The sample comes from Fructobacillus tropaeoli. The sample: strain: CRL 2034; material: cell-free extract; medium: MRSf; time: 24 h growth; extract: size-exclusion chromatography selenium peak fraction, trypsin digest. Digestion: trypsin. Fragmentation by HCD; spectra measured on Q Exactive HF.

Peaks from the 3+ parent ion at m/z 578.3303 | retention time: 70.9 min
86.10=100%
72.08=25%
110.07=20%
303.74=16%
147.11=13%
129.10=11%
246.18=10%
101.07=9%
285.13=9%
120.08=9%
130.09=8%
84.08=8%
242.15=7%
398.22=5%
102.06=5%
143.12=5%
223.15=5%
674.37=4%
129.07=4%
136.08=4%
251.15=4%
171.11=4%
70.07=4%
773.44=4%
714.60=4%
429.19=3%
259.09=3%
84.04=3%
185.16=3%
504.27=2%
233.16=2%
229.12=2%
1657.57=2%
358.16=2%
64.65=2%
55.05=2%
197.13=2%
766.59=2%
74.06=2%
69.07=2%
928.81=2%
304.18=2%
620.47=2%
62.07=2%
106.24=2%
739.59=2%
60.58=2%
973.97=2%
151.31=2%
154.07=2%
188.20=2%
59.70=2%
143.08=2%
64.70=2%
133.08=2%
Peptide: GAIFHIAHLVAVEEVK
ID confidence: 90%
Modifications: none
Calculated mass: 1731.9672 Da
Mass error: +1.1 ppm
Matched intensity: 79%
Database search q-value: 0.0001
Source protein: Large ribosomal subunit protein uL30 (rpmD, A0A3F3H087)
Position in protein: 45-60
Protein's organism: Fructobacillus tropaeoli
Observed mass: 1731.969 Da
Ions assigned: 147.11 (y1 +K), 74.06 (y1++), 246.18 (y2 +V), 504.27 (y4 +EE), 674.37 (y6 +AV), 773.44 (y7 +V), 129.07 (b2 +GA), 242.15 (b3 +I), 129.10 (y1-H2O), 130.09 (y1-NH3), 101.07 (a2), 143.12 (int VA-CO), 171.11 (int VA), 223.15 (int HI-CO), 229.12 (int VE), 251.15 (int HI), 259.09 (int EE), 285.13 (int FH), 358.16 (int VEE), 398.22 (int IFH), 72.08 (imm(V)), 84.04 (imm(E-H2O)), 84.08 (imm(K-NH3)), 86.10 (imm(L/I)), 102.06 (imm(E)), 110.07 (imm(H)), 120.08 (imm(F))